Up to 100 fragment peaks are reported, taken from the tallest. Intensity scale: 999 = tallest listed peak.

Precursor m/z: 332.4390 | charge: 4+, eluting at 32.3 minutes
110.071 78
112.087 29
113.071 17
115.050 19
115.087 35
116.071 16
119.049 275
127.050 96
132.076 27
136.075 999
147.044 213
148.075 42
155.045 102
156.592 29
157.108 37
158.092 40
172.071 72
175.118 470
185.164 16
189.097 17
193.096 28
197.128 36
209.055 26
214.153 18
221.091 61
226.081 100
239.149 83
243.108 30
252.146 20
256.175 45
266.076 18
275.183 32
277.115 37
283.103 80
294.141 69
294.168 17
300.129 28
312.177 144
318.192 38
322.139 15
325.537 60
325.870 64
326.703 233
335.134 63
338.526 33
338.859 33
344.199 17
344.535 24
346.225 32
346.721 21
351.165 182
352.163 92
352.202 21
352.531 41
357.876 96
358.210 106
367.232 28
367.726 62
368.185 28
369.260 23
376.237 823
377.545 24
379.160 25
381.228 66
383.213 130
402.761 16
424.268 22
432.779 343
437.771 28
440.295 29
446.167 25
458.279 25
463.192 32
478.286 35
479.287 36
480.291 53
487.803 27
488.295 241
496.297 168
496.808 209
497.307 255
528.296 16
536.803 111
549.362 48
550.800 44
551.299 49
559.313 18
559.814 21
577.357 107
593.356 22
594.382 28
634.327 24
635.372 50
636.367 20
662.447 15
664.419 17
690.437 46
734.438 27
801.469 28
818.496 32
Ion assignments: 175.118 = y1 | 312.177 = y2 | 156.592 = y2^2 | 383.213 = y3 | 496.297 = y4 | 326.703 = y5^2 | 376.237 = y6^2 | 432.779 = y7^2 | 496.808 = y8^2 | 221.091 = b2 | 335.134 = b3 | 463.192 = b4 | 157.108 = y1-H2O | 158.092 = y1-NH3 | 294.168 = y2-H2O | 478.286 = y4-H2O | 635.372 = y5-NH3 | 318.192 = y5-NH3^2 | 734.438 = y6-NH3 | 367.726 = y6-NH3^2 | 424.268 = y7-NH3^2 | 488.295 = y8-NH3^2 | 446.167 = b4-NH3 | 193.096 = a2 | 172.071 = internal GN | 243.108 = internal NQ | 256.175 = internal VR | 300.129 = internal GNQ | 369.260 = internal LVR | 440.295 = internal VRLA | 110.071 = Imm-H | 112.087 = Imm-R-NH3 | 136.075 = Imm-Y | 497.307 = y8^2 isotope
Proposed peptides: {"YGNQLVRLAHR": "firm"}
Modified residues: none
Molecular formula: C58H95N21O15
Monoisotopic mass: 1325.7317 Da
Mass error: -3.6 ppm
Cleavages seen: 9 of 10
Species: Homo sapiens
Measured neutral mass: 1325.727 Da
Order taken from the database: Y1-G2

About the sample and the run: The sample was sourced from Homo sapiens. Proteolysis was carried out with trypsin. Peptide fragmentation: HCD.